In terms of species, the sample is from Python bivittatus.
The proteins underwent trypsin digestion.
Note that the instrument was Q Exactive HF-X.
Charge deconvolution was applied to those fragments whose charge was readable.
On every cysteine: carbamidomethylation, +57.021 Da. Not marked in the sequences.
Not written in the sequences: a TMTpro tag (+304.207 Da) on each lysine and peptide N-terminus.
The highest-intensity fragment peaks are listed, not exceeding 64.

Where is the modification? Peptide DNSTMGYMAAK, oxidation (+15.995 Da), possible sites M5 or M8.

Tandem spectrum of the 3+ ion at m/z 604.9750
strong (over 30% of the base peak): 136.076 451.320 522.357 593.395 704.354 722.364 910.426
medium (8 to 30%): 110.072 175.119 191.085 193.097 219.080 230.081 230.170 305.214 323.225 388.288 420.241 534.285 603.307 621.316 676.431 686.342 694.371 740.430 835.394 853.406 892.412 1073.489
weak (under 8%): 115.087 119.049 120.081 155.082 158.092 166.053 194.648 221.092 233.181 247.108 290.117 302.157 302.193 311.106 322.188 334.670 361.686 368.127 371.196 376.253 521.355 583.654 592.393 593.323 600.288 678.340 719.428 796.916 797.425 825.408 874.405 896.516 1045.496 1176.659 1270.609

The modification is on M8: DNSTMGYM(ox)AAK. The assignment to M8 agrees with b5 at 853.406, b6 at 910.426 and b7 at 1073.489, while the assignment to M5 does not.

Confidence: confident, 99%
Fragment matches:
| m/z | ion |
|---|---|
| 136.076 | imm(Y) |
| 910.426 | b6 |
| 451.320 | y1 |
| 522.357 | y2 |
| 593.395 | y3 |
| 722.364 | b4 |
| 704.354 | b4-H2O |
| 676.431 | y4-CH4SO |
| 853.406 | b5 |
| 621.316 | b3 |
| 305.214 | cleaved tag |
| 835.394 | b5-H2O |
| 1073.489 | b7 |
| 892.412 | b6-H2O |
| 420.241 | b1 |
| 740.430 | y4 |
| 191.085 | internal-M(ox)A-CO |
| 193.097 | internal-GY-CO |
| 534.285 | b2 |
| 603.307 | b3-H2O |
| 694.371 | a4 |
| 219.080 | internal-M(ox)A |
| 825.408 | a5 |
| 1045.496 | a7 |
| 368.127 | internal-GYM(ox) |
| 896.516 | y6-CH4SO |
| 311.106 | internal-YM(ox) |
| 593.323 | a3 |
| 221.092 | internal-GY |
| 290.117 | internal-TMG |